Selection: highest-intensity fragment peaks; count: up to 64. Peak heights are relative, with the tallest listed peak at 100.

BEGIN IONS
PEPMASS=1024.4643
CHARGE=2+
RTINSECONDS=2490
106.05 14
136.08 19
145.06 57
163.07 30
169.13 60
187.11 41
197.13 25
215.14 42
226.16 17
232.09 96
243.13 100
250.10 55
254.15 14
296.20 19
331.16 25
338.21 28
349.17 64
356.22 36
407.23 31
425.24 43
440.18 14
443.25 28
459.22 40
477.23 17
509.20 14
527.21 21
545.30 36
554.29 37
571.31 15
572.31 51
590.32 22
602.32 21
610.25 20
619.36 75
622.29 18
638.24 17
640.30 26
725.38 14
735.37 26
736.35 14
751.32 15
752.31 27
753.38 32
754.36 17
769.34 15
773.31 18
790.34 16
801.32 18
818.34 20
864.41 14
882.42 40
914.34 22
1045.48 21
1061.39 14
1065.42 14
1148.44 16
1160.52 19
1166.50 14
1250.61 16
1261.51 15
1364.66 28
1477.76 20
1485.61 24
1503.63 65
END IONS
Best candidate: ELLSFYEYDGDNGPVVSGS [99%]
Elemental formula: C91H130N20O34
Calculated mass: 2046.9058 Da
Protein match: Elongation factor Tu (tuf, F0RA37)
Residues: 156-174
Protein's organism: Cellulophaga lytica
Neutral mass: 2046.914 Da
Termini: one end was not made by the enzyme
Order taken from the database: E1-L2, G10-N12, P14-V15
Ions assigned: y1 at 106.05, imm. Y at 136.08, y2-H2O at 145.06, y2 at 163.07, int. PV-CO at 169.13, int. VS at 187.11, int. PV at 197.13, a2 at 215.14, y3-H2O at 232.09, b2 at 243.13, y3 at 250.10, int. GPV at 254.15, int. PVV at 296.20, y4-H2O at 331.16, b3-H2O at 338.21, y4 at 349.17, b3 at 356.22, b4-H2O at 425.24, int. FYE at 440.18, b4 at 443.25, int. SFYE at 527.21, y6 at 545.30, b5-H2O at 572.31, b5 at 590.32, y7 at 602.32, b6-H2O at 735.37, b6 at 753.38, b7-H2O at 864.41, b7 at 882.42, b8 at 1045.48, b9 at 1160.52, y12 at 1166.50, b13-H2O at 1485.61, b13 at 1503.63

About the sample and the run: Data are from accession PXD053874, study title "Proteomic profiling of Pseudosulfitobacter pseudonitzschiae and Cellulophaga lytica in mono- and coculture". Species listed for the study: Cellulophaga lytica and Pseudosulfitobacter pseudonitzschiae. Conditions of this sample: material: cells from agar colonies; medium: RMAR agar (1.2% agar). Digestion protease: trypsin. Spectra were recorded on Orbitrap Exploris 480 using HCD fragmentation.